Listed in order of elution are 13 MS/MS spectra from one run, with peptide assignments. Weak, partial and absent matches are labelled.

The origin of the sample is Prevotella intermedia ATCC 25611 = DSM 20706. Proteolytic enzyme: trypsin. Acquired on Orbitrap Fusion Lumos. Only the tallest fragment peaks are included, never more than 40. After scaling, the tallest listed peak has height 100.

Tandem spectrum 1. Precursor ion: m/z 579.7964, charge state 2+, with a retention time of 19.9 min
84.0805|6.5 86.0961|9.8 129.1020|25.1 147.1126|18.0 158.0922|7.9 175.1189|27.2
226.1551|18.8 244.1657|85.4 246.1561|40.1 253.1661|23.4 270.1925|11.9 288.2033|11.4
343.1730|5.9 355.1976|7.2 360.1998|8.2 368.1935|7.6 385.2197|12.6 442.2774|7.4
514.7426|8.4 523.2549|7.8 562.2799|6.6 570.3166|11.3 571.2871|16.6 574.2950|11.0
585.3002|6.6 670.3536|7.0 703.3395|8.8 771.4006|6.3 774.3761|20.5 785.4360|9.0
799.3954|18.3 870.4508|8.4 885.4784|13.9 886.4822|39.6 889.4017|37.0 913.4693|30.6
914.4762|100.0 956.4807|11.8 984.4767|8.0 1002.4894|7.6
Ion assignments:
175.12  y1
246.16  y2
360.20  y3
574.30  y5
703.34  y6
774.38  y7
889.40  y8
523.25  y9^2
270.19  b2
385.22  b3
585.30  b5
799.40  b7
984.48  b9
158.09  y1-NH3
343.17  y3-NH3
514.74  y9-NH3^2
253.17  b2-NH3
368.19  b3-NH3
771.40  a7
956.48  a9
571.29  parent-NH3^2
86.10  imm L/I
Best match: LRDAEAE(me)NAR
ID confidence: more likely than not
Alternatives: none found

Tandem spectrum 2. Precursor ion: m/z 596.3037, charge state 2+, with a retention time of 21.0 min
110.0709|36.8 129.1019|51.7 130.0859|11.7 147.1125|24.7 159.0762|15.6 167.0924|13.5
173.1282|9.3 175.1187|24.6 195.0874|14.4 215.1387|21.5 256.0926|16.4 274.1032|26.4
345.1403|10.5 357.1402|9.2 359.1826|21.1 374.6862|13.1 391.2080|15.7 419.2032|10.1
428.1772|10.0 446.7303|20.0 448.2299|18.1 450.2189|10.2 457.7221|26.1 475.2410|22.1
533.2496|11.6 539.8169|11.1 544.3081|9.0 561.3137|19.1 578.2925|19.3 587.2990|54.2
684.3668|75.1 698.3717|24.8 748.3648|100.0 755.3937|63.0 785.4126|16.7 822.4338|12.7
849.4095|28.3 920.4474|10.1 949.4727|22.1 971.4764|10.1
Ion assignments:
175.12  y1
448.23  y3
561.31  y4
698.37  y5
755.39  y6
446.73  y7^2
949.47  y8
475.24  y8^2
359.18  y2-H2O
419.20  b4-H2O
215.14  a2
587.30  parent-H2O^2
110.07  imm H
Best match: EIGHGHLAW(ox)R
ID confidence: more likely than not
Alternatives: none found

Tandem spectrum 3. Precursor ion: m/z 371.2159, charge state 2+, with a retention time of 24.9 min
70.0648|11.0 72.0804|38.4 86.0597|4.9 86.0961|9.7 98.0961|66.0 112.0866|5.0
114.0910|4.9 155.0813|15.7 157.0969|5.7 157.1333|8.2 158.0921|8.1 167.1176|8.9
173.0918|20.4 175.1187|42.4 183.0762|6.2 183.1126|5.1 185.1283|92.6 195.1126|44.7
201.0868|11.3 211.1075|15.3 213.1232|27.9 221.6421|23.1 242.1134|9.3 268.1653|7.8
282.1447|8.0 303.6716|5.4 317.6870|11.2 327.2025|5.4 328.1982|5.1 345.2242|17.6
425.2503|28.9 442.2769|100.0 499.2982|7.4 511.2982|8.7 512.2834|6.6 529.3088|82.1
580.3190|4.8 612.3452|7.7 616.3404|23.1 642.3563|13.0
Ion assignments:
175.12  y1
345.22  y3
442.28  y4
221.64  y4^2
529.31  y5
616.34  y6
213.12  b2
158.09  y1-NH3
328.20  y3-NH3
425.25  y4-NH3
511.30  y5-H2O
512.28  y5-NH3
195.11  b2-H2O
282.14  b3-H2O
98.10  a1
185.13  a2
155.08  int PG
242.11  int SPG
268.17  int PGL
70.06  imm P
72.08  imm V
86.10  imm L/I
112.09  imm R-NH3
Best match: (+26)-VSSPGLR
ID confidence: highly likely
Alternatives: none found
Modified residues: an acetaldehyde adduct on the N-terminus
Share of listed intensity explained: 82%
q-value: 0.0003

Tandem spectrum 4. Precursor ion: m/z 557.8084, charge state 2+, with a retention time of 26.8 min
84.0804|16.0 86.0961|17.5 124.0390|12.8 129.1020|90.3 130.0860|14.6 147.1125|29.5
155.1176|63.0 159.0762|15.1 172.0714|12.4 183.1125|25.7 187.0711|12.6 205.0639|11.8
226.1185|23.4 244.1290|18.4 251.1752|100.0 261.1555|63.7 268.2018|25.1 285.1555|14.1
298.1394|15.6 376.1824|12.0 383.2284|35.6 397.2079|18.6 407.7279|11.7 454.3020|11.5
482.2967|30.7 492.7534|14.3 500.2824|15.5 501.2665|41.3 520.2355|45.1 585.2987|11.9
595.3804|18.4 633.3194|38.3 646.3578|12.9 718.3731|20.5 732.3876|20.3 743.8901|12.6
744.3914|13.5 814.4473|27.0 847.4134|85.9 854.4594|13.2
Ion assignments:
147.11  y1
261.16  y2
376.18  y3
520.24  y5
633.32  y6
732.39  y7
847.41  y8
268.20  b2
383.23  b3
482.30  b4
595.38  b5
854.46  b8
129.10  y1-H2O
130.09  y1-NH3
244.13  y2-NH3
251.18  b2-NH3
454.30  a4
84.08  imm K-NH3
86.10  imm L/I
Best match: (+26)-IKDVLGSDNK
ID confidence: highly likely
Alternatives: none found
Modified residues: an acetaldehyde adduct on the N-terminus
Share of listed intensity explained: 63%
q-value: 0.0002
Protein: Fructose-1,6-bisphosphate aldolase, class II (fba, A0A2A6ECV4)

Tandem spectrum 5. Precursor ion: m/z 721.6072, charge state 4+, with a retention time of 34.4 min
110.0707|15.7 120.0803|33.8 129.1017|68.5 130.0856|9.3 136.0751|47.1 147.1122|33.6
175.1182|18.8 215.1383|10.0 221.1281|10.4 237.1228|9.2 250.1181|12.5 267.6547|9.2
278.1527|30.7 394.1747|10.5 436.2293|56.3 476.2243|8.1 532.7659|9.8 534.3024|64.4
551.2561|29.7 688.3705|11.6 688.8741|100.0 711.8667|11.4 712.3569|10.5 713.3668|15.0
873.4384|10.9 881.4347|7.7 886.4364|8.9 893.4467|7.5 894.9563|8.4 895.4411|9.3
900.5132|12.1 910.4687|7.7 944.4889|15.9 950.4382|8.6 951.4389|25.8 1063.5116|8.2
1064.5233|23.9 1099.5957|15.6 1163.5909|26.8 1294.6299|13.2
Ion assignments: no ion series assigned
Best match: not identified

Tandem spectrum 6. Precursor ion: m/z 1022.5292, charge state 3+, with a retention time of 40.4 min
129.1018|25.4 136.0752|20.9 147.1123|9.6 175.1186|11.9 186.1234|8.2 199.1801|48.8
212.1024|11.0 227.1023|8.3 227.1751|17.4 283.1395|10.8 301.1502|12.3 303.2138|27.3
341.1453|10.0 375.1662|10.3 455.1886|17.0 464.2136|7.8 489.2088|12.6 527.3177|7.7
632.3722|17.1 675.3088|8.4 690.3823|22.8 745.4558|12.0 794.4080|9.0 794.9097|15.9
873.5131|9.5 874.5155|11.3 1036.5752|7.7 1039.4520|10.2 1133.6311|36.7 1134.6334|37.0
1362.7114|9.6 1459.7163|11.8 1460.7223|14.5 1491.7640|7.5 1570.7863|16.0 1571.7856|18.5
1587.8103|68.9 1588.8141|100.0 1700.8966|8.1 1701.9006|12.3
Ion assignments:
147.11  y1
303.21  y2
632.37  y5
745.46  y6
873.51  y7
1036.58  y8
1133.63  y9
1587.81  y13
794.41  y13^2
1700.90  y14
227.18  b2
527.32  b5
690.38  b6
129.10  y1-H2O
1570.79  y13-NH3
199.18  a2
186.12  int GK
212.10  int PN
227.10  int PE
301.15  int DGK
341.15  int PEN
375.17  int YPN
455.19  int PENN
464.21  int DGKY
489.21  int PNYN
675.31  int PNYNSV
136.08  imm Y
794.91  y13^2+i
874.52  y7+i
1134.63  y9+i
1571.79  y13-NH3+i
1588.81  y13+i
1701.90  y14+i
Best match: LIDGKYPNYNSVIPENNPYQITIDRK as its M+1 isotope
ID confidence: highly likely
Alternatives: none found
Modified residues: none
Chemical formula: C138H214N36O43
Share of listed intensity explained: 90%
Protein: Beta sliding clamp (dnaN, A0A2D3N9J5)

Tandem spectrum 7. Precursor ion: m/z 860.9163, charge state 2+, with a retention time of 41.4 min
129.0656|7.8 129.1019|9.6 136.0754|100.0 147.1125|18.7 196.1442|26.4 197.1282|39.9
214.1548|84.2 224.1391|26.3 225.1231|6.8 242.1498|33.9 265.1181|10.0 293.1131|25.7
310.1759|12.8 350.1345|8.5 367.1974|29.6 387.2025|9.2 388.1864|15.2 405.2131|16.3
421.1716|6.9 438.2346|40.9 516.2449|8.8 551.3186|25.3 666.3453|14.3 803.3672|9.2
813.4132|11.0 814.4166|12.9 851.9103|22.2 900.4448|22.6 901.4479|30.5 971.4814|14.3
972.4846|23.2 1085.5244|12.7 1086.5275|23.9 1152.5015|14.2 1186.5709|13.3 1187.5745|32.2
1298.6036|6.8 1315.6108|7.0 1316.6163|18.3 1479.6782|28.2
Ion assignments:
147.11  y1
901.45  y7
972.48  y8
1086.53  y9
1187.57  y10
1316.62  y11
1479.68  y12
242.15  b2
405.21  b3
129.10  y1-H2O
1298.60  y11-H2O
224.14  b2-H2O
225.12  b2-NH3
387.20  b3-H2O
388.19  b3-NH3
516.24  b4-H2O
214.15  a2
851.91  parent-H2O^2
265.12  int YE-CO
293.11  int YE
136.08  imm Y
Best match: QLYETNAH(cam)FEIGNK
ID confidence: more likely than not
Alternatives: none found

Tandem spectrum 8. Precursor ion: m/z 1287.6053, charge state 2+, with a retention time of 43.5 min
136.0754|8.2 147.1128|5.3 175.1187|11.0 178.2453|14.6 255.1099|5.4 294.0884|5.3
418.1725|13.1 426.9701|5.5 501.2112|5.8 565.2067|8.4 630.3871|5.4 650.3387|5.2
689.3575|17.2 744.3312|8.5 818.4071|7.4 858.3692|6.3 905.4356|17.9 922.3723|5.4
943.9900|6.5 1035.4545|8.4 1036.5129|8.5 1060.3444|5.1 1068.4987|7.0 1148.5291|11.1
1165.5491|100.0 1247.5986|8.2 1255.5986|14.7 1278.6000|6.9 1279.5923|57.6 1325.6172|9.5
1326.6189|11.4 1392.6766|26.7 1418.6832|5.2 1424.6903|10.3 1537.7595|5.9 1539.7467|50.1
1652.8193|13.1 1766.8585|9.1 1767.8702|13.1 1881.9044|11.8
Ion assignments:
175.12  y1
689.36  y6
818.41  y7
905.44  y8
1068.50  y9
1165.55  y10
1279.59  y11
1392.68  y12
1539.75  y13
1652.82  y14
1766.86  y15
1881.90  y16
418.17  b4
565.21  b5
922.37  b8
1035.45  b9
1148.53  y10-NH3
501.21  b5-CH4SO
744.33  b7-CH4SO
858.37  b8-CH4SO
1255.60  parent-CH4SO^2
1278.60  parent-H2O^2
136.08  imm Y
1767.87  y15+i
Best match: (+26)-YGGNM(ox)KDNLFLNPYSEGTENIR
ID confidence: highly likely
Alternatives: none found
Modified residues: an acetaldehyde adduct on the N-terminus and oxidation on M5
Share of listed intensity explained: 79%
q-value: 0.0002

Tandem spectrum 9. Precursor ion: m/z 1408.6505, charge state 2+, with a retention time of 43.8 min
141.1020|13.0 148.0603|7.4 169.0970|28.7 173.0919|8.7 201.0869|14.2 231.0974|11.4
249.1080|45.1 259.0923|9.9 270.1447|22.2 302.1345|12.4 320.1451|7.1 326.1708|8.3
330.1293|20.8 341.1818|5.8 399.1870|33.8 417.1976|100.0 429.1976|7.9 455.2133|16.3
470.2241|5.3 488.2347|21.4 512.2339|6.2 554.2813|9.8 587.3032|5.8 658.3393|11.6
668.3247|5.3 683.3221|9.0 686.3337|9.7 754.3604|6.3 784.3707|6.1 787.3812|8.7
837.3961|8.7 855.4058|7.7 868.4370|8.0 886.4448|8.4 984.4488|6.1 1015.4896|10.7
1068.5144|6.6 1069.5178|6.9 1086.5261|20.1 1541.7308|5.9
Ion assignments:
148.06  y1
201.09  b2
330.13  b3
429.20  b4
686.33  b6
787.38  b7
886.44  b8
1015.49  b9
1086.53  b10
668.32  b6-H2O
868.44  b8-H2O
1068.51  b10-H2O
173.09  a2
302.13  a3
658.34  a6
326.17  int PVE
455.21  int PVEE
554.28  int PVEEV
683.32  int PVEEVE
1069.52  b10-H2O+i
Best match: AEEVKETVEAPVEEVETVEEEAPAAE as its M+3 isotope
ID confidence: highly likely
Alternatives: none found
Modified residues: none
Chemical formula: C119H189N27O51
Share of listed intensity explained: 37%
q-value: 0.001
Protein: Large ribosomal subunit protein bL9 (rplI, A0A2D3LKJ2)

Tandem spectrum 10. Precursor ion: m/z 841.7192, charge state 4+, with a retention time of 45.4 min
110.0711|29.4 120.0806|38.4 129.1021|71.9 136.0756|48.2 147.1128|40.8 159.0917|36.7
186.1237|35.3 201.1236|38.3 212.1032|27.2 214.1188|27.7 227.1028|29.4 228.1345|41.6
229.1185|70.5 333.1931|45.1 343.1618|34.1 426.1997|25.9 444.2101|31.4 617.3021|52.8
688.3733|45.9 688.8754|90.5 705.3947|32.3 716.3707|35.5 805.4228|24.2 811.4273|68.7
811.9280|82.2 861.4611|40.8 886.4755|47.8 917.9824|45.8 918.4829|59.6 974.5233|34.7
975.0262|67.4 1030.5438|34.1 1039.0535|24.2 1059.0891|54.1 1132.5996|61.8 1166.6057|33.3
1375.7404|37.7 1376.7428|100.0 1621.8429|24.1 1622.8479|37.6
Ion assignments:
147.11  y1
617.30  y7
716.37  y8
886.48  y10
1059.09  y21^2
805.42  b7
1132.60  b10
129.10  y1-H2O
186.12  y2-H2O
705.39  y15-NH3^2
110.07  imm H
136.08  imm Y
Best match: KIYGQNTVIDIPELTLHKGELIGLVGNNGAGK as its M+2 isotope
ID confidence: about even
Alternatives: none found

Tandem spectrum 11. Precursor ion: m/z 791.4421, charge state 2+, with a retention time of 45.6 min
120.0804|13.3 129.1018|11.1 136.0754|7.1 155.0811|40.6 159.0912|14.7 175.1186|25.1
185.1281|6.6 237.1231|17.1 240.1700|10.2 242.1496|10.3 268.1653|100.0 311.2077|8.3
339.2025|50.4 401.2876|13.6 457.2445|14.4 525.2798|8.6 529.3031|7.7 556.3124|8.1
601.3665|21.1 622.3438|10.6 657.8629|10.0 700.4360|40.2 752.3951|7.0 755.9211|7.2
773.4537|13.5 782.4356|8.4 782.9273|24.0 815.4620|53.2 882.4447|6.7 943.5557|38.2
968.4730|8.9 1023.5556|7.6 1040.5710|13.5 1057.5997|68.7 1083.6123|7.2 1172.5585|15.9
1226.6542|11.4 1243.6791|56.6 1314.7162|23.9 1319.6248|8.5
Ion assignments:
175.12  y1
401.29  y3
601.37  y5
700.44  y6
815.46  y7
943.56  y8
1057.60  y9
529.30  y9^2
1243.68  y10
622.34  y10^2
1314.72  y11
657.86  y11^2
155.08  b2
268.17  b3
339.20  b4
525.28  b5
882.44  b8
1040.57  y9-NH3
1226.65  y10-NH3
240.17  a3
311.21  a4
782.44  parent-H2O^2
782.93  parent-NH3^2
185.13  int LA
242.15  int GLA
159.09  imm W
Best match: (+26)-AGLAWNKDVAELIR
ID confidence: highly likely
Alternatives: none found
Modified residues: an acetaldehyde adduct on the N-terminus
Share of listed intensity explained: 82%
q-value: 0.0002

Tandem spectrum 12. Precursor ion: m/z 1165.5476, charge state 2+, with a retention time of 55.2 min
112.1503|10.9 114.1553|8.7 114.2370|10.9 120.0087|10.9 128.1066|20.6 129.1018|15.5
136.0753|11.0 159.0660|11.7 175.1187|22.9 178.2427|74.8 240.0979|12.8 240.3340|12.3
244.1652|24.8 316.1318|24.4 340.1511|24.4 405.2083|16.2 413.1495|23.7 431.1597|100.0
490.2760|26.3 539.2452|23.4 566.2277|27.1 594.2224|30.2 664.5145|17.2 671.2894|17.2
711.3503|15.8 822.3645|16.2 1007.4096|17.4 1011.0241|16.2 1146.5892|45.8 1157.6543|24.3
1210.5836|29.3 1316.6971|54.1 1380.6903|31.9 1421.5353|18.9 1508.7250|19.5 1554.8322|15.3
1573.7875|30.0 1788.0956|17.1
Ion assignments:
175.12  y1
1210.58  y10
1380.69  y12
316.13  b2
431.16  b3
594.22  b4
1007.41  b8
1146.59  y10-CH4SO
1316.70  y12-CH4SO
1573.79  y14-CH4SO
413.15  b3-H2O
128.11  a1
566.23  a4
136.08  imm Y
Best match: (ac)-LC(cam)DYVEQGLSFNQAM(ox)ELVR
ID confidence: about even
Alternatives: none found

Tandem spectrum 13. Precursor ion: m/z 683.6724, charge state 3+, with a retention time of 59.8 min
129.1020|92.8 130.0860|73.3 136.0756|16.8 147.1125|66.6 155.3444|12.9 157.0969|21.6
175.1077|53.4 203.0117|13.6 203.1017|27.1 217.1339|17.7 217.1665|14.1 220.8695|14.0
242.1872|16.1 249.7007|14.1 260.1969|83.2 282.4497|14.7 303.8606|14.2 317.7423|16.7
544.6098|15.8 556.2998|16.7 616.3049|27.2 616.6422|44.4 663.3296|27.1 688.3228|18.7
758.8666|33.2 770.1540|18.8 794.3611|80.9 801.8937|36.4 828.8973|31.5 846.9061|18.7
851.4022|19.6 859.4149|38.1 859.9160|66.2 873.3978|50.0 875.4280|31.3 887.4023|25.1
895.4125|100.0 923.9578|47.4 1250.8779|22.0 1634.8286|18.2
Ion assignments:
147.11  y1
260.20  y2
801.89  y14^2
875.43  y15^2
923.96  y16^2
616.30  y16^3
203.10  b2
129.10  y1-H2O
130.09  y1-NH3
242.19  y2-H2O
175.11  a2
616.64  y16^3+i
Best match: TTPFGQFFSNISVLPDLK with a calcium ion in place of two protons (+37.947 Da); the site is not settled
ID confidence: about even
Alternatives: none found